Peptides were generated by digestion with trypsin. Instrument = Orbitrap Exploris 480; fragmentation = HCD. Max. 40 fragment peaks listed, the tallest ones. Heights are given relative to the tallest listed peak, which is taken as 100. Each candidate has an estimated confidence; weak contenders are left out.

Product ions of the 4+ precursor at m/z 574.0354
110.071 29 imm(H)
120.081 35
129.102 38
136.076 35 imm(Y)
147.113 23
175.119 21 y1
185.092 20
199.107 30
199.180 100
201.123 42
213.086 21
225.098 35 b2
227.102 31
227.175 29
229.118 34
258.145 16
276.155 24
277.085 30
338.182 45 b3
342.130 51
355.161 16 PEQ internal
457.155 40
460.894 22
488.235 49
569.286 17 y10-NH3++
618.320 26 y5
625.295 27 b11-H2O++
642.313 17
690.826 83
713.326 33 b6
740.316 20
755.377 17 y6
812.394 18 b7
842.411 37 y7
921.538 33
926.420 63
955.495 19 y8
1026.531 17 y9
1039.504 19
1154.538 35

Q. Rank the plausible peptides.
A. SHLPYDVTPEQALSHSEVQR, 99%

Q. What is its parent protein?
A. IQ motif containing GTPase activating protein 3 (Iqgap3, F8VQ29), residues 1095 to 1114.

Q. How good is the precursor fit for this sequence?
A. We calculate m/z 574.0356, so the error is -0.4 ppm.